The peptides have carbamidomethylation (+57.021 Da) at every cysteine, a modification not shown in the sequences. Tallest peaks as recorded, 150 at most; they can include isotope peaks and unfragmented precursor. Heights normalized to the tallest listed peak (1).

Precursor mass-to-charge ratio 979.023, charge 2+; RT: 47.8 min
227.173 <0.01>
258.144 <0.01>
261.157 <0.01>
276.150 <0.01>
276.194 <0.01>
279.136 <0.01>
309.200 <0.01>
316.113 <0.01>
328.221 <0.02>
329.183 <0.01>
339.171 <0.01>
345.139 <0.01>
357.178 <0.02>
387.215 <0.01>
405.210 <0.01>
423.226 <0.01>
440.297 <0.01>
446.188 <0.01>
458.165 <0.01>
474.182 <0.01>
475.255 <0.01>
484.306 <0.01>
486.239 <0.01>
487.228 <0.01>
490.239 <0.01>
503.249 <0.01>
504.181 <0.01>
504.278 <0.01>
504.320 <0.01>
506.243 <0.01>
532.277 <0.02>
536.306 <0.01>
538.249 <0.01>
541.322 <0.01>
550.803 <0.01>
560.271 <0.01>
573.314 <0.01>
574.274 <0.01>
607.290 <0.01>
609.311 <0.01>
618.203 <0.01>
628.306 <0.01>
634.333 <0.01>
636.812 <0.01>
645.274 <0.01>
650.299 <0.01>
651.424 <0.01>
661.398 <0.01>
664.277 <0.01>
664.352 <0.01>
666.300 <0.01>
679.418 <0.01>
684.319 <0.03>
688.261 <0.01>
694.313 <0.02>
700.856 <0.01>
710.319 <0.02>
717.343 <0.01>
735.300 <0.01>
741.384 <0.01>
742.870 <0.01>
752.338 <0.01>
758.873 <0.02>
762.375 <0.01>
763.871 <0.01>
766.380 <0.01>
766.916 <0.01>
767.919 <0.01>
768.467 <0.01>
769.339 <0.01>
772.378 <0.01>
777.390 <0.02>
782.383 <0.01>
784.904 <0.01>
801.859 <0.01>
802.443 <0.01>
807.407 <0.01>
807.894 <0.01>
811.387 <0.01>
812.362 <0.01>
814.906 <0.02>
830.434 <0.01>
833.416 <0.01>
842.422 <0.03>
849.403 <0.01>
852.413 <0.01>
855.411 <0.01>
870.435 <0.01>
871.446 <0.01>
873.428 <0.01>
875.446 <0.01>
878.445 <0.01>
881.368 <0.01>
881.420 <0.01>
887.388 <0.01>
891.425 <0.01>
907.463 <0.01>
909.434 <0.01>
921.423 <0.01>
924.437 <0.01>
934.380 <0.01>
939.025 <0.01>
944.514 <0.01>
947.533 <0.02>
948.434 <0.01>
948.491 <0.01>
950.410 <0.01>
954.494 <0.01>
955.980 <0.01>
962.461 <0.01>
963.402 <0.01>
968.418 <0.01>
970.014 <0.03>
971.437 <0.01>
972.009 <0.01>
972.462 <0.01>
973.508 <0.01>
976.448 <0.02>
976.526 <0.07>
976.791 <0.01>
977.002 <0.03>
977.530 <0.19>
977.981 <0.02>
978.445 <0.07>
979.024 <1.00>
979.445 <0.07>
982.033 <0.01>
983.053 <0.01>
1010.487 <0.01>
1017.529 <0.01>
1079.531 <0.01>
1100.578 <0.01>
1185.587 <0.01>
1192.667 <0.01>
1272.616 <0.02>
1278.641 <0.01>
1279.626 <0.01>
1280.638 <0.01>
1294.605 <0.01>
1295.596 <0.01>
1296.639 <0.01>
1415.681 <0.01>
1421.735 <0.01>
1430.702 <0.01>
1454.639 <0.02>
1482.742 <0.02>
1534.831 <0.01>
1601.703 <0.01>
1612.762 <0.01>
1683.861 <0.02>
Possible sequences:
1. TLIITHSNQALNDLFEK, probability 99%
Elemental formula: C87H141N23O28 | Calculated monoisotopic mass: 1956.0316 Da | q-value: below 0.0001 | Neutral mass: 1956.031 Da | Residues whose order the peaks leave open: T1-I3, S7-Q9, N12-D13, E16-K17
Peak annotations: 258.144 y2-H2O+ | 276.150 y2+ | 328.221 b3+ | 405.210 y3-H2O+ | 423.226 y3+ | 475.255 y8++ | 536.306 y4+ | 661.398 b6-H2O+ | 679.418 b6+ | 758.873 y13++ | 878.445 y7+ | 970.014 parent-H2O++ | 979.024 parent++ | 1192.667 b11+ | 1278.641 y11+ | 1415.681 y12+ | 1421.735 b13+ | 1534.831 b14+ | 1612.762 y14-NH3+
Another precursor seems to contribute: ENIFCSQASNLSTEMAR (2+, m/z 979.45): 357.178 b3+ | 607.290 y5+ | 664.277 b5+ | 694.313 y6+ | 807.407 y7+ | 1294.605 y12+ | 1454.639 y13+ | 1601.703 y14+

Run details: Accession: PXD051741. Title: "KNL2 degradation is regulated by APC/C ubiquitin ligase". The specimen is from Arabidopsis thaliana. Recorded for this sample: extract: IgG bead affinity purification, in-gel tryptic digest. Proteolysis: trypsin. Acquired on maXis.